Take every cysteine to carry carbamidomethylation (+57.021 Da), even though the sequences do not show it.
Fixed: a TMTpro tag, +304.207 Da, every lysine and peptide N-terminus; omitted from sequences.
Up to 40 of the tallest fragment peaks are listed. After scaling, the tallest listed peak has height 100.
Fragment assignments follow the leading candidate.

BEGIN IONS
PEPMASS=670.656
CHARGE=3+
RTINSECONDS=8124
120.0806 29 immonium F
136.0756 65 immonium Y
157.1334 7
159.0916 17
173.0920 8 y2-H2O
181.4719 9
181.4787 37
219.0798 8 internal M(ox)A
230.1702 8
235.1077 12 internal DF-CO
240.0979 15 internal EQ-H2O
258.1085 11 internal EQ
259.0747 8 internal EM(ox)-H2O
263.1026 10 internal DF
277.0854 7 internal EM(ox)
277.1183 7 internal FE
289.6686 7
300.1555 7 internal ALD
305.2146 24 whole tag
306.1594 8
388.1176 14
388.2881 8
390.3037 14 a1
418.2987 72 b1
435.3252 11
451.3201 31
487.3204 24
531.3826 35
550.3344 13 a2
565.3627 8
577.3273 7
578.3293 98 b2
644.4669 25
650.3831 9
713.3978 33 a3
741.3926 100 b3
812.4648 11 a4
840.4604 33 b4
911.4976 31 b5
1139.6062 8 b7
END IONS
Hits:
* LCYVALDFEQEM(ox)AT - 0.80
Neutral mass: 2008.946 Da

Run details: Species listed for the study: Homo sapiens and Mus musculus. The sample: run type: fraction series; material: hippocampus; tmt channels: wild type and Crbn knockout mice (4 each); fraction: 7. Enzyme: trypsin. Mass spectrometer: Orbitrap Eclipse. Fragmentation method: HCD.